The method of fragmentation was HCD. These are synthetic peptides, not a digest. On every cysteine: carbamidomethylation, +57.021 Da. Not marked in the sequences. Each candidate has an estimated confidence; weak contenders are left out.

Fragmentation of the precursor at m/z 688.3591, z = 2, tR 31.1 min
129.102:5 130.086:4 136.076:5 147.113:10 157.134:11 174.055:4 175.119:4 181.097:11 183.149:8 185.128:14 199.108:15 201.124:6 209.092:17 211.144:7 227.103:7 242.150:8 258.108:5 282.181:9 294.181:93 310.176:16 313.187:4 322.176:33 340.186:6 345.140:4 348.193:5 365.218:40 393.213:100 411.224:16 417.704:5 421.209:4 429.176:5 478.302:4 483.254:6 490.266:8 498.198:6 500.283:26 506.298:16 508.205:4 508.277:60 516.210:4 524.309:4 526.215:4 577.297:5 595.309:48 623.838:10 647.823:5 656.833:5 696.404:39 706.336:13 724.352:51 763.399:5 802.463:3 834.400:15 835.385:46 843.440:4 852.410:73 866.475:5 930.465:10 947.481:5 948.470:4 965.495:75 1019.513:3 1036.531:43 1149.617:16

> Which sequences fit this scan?
EPLALQESPTYK [99%]

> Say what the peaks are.
ion	m/z
y(1)-H2O	129.102
y(1)-NH3	130.086
Imm-Y	136.076
y(1)	147.113
int. LA-CO	157.134
int. PL-CO	183.149
int. LA	185.128
a(2)	199.108
b(2)-H2O	209.092
int. PL	211.144
b(2)	227.103
int. LQ	242.150
int. QE	258.108
int. PLA	282.181
y(2)	310.176
int. ALQ	313.187
b(3)-H2O	322.176
b(3)	340.186
int. QES	345.140
b(4)-H2O	393.213
b(4)	411.224
y(7)-H2O^2	417.704
y(8)^2	483.254
y(4)-H2O	490.266
b(5)-H2O	506.298
y(4)	508.277
b(5)	524.309
y(5)-H2O	577.297
y(5)	595.309
y(11)^2	623.838
y(6)-H2O	706.336
y(6)	724.352
b(7)-H2O	763.399
y(7)-H2O	834.400
y(7)-NH3	835.385
y(7)	852.410
b(9)-H2O	947.481
b(9)-NH3	948.470
b(9)	965.495
y(9)-NH3	1019.513
y(9)	1036.531
y(10)	1149.617

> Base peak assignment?
mz=393.213; ion=b(4)-H2O; description=the first 4 residues (EPLA), charge 1+ after loss of water

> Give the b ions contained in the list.
b2, b3, b4, b5 and b9.